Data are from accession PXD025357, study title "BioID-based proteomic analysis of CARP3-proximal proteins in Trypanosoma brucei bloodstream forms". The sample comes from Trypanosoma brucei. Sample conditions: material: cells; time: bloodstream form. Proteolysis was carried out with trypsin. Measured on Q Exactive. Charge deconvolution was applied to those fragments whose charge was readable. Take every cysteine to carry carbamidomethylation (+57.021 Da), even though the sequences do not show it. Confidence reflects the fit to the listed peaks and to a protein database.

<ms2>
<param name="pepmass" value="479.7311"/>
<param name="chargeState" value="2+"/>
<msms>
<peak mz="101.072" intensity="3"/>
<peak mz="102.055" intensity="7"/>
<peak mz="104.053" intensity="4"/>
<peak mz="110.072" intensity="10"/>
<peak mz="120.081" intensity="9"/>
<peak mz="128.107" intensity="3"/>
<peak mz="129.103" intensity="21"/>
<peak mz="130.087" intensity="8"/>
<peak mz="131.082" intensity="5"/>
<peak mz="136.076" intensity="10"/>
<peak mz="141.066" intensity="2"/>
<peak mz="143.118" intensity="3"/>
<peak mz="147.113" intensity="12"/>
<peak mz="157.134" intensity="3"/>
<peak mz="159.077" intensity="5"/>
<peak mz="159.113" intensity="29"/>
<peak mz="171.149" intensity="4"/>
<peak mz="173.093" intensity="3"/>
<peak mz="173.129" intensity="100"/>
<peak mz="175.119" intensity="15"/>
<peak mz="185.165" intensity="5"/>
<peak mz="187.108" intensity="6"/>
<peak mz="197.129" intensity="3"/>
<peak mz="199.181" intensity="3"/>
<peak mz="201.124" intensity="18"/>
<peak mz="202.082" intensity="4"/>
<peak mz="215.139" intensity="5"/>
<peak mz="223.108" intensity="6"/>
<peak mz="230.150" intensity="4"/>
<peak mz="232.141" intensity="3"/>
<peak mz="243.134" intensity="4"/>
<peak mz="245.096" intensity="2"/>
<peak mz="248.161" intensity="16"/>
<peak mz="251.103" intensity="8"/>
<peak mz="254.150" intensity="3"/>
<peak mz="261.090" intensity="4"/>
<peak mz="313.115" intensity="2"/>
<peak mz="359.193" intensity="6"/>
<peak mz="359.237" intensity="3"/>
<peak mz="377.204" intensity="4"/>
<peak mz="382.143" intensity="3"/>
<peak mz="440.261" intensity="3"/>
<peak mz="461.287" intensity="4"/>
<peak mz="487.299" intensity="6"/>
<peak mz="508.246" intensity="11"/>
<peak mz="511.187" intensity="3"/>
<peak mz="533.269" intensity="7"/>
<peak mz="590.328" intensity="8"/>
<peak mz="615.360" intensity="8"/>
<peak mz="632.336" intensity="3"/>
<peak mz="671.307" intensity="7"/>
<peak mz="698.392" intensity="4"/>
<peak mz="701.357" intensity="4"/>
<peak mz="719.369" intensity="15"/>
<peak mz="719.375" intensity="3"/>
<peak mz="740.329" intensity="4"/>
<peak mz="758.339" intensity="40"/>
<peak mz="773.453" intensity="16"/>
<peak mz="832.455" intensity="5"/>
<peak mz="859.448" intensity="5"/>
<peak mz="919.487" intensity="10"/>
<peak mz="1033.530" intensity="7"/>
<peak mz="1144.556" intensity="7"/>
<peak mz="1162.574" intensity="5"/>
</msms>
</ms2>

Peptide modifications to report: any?
No, none to report.

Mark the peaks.
147.11 is y(1), 248.16 is y(2), 377.20 is y(3), 508.25 is y(4), 671.31 is y(5), 758.34 is y(6), 201.12 is b(2), 129.10 is y(1)-H2O, 130.09 is y(1)-NH3, 230.15 is y(2)-H2O, 359.19 is y(3)-H2O, 740.33 is y(6)-H2O, 173.13 is a(2), 223.11 is int(SY-CO), 251.10 is int(SY), 261.09 is int(ME), 382.14 is int(SYM), 511.19 is int(SYME), 102.06 is immonium E, 104.05 is immonium M, 136.08 is immonium Y

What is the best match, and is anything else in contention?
{"SLSYMETK": "secure"}

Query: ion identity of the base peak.
The ion a(2) accounts for m/z 173.129: the first 2 residues (SL), charge 1+, minus CO.

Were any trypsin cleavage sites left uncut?
Zero.

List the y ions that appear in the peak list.
y1, y2, y3, y4, y5 and y6.

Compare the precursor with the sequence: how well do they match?
The expected m/z is 479.7311, making the error -0.1 ppm.